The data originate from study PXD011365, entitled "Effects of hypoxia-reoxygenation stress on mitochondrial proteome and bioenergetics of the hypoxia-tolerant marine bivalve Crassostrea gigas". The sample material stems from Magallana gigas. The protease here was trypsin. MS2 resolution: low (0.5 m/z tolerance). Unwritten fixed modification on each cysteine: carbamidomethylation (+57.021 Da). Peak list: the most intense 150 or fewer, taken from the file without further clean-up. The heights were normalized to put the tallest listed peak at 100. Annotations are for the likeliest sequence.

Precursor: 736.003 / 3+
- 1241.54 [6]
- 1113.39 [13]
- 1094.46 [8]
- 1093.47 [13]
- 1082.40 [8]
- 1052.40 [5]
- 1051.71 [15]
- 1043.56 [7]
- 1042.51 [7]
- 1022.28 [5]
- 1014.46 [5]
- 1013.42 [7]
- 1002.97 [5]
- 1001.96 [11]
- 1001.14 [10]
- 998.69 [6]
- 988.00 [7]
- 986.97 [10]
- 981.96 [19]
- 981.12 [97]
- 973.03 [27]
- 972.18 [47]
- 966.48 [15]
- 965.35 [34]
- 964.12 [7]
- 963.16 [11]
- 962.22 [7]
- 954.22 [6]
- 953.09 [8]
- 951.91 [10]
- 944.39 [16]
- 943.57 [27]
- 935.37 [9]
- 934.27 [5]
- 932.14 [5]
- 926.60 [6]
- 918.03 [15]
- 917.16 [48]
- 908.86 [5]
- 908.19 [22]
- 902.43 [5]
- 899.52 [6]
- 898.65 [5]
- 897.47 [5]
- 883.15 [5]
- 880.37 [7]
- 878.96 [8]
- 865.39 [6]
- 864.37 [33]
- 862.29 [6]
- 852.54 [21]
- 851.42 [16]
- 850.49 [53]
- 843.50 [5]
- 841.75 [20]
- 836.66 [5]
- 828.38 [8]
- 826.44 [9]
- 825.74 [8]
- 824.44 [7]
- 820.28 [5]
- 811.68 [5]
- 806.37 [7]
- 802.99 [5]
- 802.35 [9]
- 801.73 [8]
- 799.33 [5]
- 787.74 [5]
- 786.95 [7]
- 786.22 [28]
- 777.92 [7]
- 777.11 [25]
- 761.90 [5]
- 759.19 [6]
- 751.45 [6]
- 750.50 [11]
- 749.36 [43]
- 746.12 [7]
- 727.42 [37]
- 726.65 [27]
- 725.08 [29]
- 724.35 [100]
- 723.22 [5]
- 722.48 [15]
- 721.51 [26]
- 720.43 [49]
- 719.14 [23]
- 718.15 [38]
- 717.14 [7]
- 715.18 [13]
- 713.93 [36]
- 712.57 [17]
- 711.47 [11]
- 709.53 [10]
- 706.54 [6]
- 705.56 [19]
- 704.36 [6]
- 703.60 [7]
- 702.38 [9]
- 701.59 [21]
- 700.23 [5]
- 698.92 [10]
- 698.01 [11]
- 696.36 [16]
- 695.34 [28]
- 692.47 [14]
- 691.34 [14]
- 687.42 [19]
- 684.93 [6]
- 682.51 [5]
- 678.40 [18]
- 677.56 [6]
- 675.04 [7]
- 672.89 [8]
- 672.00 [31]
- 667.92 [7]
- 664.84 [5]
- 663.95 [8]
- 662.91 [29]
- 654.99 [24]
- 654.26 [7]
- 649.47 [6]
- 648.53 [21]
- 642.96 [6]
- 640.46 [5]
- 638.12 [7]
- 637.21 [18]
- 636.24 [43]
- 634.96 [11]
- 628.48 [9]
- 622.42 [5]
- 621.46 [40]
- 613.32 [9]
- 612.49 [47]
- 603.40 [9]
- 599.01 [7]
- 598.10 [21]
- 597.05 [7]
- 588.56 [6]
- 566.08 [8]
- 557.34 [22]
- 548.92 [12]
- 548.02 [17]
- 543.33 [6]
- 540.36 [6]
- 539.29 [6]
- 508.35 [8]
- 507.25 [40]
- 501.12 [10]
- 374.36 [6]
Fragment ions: 507.25 is y5, 636.24 is y6 +E, 749.36 is y7 +I, 864.37 is y8 +D, 965.35 is y9 +T, 1093.47 is y10 +Q, 802.35 is y15^2+, 852.54 is y16^2+ +T, 917.16 is y17^2+ +E, 981.12 is y18^2+ +Q, 1113.39 is b10, 557.34 is b10^2+, 1241.54 is b11 +Q, 621.46 is b11^2+, 672.00 is b12^2+ +T, 850.49 is b15^2+ +DIE, 878.96 is b16^2+ +G, 943.57 is b17^2+ +E, 986.97 is b18^2+ +S, 700.23 is b6-17, 612.49 is b11-18^2+, 662.91 is b12-18^2+, 720.43 is b13-18^2+, 508.35 is y5 M+1, 637.21 is y6 M+1, 750.50 is y7 M+1, 865.39 is y8 M+1, 966.48 is y9 M+1, 1094.46 is y10 M+1
Best candidate: NMQETLSHATQTDIEGESSK (0.99)
PTMs: none | Theoretical neutral mass: 2204.9856 Da | Bonds covered: 13 of 19 | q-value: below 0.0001 | From protein: Mitochondria-eating protein C-terminal domain-containing protein (CGI_10011344, K1Q868) | Residues: 169-188 | Species: Magallana gigas